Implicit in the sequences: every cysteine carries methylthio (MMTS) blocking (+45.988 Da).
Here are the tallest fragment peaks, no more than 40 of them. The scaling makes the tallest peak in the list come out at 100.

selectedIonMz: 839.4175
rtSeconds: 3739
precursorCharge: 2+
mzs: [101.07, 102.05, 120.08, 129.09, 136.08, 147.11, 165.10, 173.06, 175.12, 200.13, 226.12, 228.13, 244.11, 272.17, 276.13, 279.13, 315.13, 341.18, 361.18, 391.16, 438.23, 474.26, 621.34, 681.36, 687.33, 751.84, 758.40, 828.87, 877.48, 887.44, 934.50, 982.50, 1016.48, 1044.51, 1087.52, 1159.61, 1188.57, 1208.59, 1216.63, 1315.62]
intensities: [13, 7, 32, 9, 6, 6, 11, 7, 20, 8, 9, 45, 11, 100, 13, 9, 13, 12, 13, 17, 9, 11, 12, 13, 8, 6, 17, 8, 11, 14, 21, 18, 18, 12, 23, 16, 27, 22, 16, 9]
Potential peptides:
* FQDAGPQGPVGSVYQK [0.99]
Mods: none
Formula: C75H112N20O24
Monoisotopic mass: 1676.8158 Da
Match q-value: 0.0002
Protein: Drebrin like (DBNL, A0A8V0Z2V6)
Species: Gallus gallus
Observed mass: 1676.820 Da
Fragment ions: [(147.11, "y1 +K"), (438.23, "y3 +YQ"), (681.36, "y6 +GSV"), (877.48, "y8 +PV"), (934.50, "y9 +G"), (1159.61, "y11 +PQ"), (1216.63, "y12 +G"), (276.13, "b2 +FQ"), (391.16, "b3 +D"), (226.12, "int(AGP)"), (315.13, "int(QDA)"), (341.18, "int(PVGS)"), (101.07, "Imm-Q"), (120.08, "Imm-F"), (136.08, "Imm-Y")]

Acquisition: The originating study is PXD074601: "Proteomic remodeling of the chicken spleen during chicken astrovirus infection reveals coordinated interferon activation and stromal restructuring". Derived from Gallus gallus. Conditions of this sample: strain: specific-pathogen-free White Leghorn; material: spleen; time: 4 days post-infection. Digested with trypsin. The measurements were made on Q Exactive.